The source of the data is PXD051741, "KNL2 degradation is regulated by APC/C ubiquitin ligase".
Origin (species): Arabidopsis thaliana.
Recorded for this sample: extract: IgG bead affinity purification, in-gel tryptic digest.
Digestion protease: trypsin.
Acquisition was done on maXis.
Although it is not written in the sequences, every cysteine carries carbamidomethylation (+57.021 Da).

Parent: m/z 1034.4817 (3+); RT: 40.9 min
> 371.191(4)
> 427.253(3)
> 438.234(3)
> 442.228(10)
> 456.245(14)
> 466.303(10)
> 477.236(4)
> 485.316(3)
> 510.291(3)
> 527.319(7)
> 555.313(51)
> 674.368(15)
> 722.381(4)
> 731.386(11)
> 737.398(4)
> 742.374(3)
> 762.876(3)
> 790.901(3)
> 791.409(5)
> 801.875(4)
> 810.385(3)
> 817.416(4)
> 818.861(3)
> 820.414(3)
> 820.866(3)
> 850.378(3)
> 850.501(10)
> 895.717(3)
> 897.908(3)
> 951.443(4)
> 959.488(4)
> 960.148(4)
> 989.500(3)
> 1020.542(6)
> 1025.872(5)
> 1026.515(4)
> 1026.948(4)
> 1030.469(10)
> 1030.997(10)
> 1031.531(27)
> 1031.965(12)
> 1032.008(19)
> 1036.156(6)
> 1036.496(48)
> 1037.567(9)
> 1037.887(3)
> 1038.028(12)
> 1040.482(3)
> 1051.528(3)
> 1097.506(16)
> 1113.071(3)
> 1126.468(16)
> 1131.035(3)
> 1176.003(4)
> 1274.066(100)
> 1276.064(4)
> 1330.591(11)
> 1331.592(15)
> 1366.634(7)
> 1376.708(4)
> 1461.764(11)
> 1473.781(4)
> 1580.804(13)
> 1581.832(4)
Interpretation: VGDVALPVVPGVAGGEGCSIHGGCASCPYMK (0.60); something unlisted (0.40)
Measured neutral mass: 3100.423 Da
Assigned peaks: 371.191: b4, 442.228: b5, 527.319: a6, 555.313: b6, 850.501: b9, 1126.468: y22++, 1176.003: y23++, 1274.066: y25++